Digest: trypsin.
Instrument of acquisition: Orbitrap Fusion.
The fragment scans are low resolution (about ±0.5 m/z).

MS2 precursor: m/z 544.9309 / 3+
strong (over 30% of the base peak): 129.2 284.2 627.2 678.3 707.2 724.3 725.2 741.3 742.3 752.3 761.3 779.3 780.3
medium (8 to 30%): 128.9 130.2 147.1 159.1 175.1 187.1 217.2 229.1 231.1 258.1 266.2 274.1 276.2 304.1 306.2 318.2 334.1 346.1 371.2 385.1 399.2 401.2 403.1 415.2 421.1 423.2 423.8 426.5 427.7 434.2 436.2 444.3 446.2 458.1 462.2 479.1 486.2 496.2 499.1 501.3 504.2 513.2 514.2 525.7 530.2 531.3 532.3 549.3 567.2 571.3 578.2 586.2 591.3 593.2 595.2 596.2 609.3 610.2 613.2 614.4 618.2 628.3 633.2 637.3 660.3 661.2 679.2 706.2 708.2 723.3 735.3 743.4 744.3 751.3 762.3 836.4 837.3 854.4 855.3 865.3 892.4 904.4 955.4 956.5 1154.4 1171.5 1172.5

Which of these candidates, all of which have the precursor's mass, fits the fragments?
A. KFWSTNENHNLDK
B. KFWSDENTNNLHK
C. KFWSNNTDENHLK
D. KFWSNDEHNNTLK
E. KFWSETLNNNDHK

Option E, KFWSETLNNNDHK.

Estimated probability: 0.99
Fragment assignments: {"147.1": "y1+", "284.2": "y2+", "399.2": "y3+", "513.2": "y4+", "627.2": "y5+", "741.3": "y6+", "371.2": "y6++", "854.4": "y7+", "427.7": "y7++", "955.4": "y8+", "1171.5": "y10+", "586.2": "y10++", "276.2": "b2+", "462.2": "b3+", "549.3": "b4+", "678.3": "b5+", "779.3": "b6+", "892.4": "b7+", "129.2": "y1-H2O+", "610.2": "y5-NH3+", "258.1": "b2-H2O+", "531.3": "b4-H2O+", "660.3": "b5-H2O+", "761.3": "b6-H2O+", "434.2": "a3+", "159.1": "immonium W", "628.3": "y5+ M+1", "742.3": "y6+ M+1", "762.3": "b6-H2O+ M+1", "780.3": "b6+ M+1", "855.3": "y7+ M+1", "956.5": "y8+ M+1", "1172.5": "y10+ M+1"}